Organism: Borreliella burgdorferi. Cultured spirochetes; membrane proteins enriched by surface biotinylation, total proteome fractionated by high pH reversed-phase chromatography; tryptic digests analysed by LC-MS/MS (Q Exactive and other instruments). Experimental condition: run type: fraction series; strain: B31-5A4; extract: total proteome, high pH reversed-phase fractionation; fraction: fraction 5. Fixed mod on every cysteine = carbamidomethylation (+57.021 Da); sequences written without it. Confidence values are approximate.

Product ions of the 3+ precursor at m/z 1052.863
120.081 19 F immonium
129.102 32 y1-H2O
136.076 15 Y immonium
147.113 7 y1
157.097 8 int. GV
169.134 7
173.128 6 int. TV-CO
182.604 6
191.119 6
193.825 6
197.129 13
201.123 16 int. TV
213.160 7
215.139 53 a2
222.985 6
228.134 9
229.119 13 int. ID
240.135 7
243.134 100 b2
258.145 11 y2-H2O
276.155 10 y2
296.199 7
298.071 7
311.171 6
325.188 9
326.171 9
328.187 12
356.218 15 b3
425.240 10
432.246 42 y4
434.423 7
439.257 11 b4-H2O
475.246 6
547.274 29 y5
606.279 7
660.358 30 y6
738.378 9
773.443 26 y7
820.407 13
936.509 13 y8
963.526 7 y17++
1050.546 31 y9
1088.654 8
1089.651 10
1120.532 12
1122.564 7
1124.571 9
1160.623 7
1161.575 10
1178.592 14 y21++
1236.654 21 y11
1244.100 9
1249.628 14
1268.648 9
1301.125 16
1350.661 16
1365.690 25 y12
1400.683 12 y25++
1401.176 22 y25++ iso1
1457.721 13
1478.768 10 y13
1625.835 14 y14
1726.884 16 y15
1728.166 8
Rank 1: LEITVDENNSDAKTFLESVNYIIDGVEK via the M+1 peak
Probability correct: 0.60
Other contenders: LEITVDEN(+0.98)NSDAKTFLESVNYIIDGVEK (confidence 0.15); LEITVDENN(+0.98)SDAKTFLESVNYIIDGVEK (confidence 0.15)
Precursor neutral mass: 3155.567 Da (M+1 peak)